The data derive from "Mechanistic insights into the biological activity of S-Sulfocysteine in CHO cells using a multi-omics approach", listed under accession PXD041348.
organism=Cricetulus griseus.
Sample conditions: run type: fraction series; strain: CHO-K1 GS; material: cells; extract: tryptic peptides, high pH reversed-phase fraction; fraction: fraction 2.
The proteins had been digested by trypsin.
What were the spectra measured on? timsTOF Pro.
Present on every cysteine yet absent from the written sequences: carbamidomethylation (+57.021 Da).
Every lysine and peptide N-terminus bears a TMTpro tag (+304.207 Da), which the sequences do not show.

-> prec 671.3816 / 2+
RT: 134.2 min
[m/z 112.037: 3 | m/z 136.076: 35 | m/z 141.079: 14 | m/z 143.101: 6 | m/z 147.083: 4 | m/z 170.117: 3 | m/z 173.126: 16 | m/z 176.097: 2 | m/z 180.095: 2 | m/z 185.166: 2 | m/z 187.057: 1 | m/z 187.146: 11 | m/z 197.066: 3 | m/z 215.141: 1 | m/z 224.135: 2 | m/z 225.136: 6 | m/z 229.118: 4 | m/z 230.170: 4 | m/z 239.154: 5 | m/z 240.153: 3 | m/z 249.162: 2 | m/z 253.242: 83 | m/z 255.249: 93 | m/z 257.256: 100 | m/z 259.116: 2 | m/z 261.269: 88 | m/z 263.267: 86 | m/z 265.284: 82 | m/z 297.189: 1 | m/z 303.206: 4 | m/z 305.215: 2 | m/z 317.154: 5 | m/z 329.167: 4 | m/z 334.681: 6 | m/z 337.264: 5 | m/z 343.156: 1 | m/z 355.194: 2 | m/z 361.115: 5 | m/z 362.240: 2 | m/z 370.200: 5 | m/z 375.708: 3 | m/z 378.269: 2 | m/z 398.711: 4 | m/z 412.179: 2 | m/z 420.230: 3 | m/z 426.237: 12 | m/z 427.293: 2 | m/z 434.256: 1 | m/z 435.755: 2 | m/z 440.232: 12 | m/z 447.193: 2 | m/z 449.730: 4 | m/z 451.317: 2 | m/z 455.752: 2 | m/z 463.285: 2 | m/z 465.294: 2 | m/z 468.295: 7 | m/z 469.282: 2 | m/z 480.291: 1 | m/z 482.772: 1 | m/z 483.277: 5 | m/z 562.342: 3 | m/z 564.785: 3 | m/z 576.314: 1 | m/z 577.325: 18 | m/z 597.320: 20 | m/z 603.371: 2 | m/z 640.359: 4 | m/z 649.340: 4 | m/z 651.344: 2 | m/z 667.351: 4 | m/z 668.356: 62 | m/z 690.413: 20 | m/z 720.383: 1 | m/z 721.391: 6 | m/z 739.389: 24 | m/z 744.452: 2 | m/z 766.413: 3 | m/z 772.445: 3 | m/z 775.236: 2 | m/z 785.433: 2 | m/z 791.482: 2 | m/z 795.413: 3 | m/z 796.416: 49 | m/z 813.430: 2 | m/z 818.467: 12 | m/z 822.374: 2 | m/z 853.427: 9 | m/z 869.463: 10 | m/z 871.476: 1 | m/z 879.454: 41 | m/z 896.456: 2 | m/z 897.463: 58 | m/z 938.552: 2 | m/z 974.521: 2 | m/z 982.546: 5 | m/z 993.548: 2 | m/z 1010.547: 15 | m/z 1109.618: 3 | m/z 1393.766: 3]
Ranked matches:
1. YEAAGTLVTL, probability 99%
Modified residues: only the fixed ones; Formula: C55[13C]7H101N11[15N]2O19; Precursor mass error: -1.9 ppm; Intensity explained: 28%; Cleavages seen: 7 of 9; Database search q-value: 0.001; Protein match: Coatomer subunit beta (Copb1, A0A8C2MCC1); Residues: 262-271; Cleavage: one end was not made by the enzyme
Marked peaks: 603.371 (y6); 597.320 (b2); 668.356 (b3); 739.389 (b4); 796.416 (b5); 897.463 (b6); 1010.547 (b7); 1109.618 (b8); 215.141 (y2-18); 427.293 (y4-18); 879.454 (b6-18); 640.359 (a3); 869.463 (a6); 982.546 (a7); 136.076 (immonium Y); 305.215 (whole tag)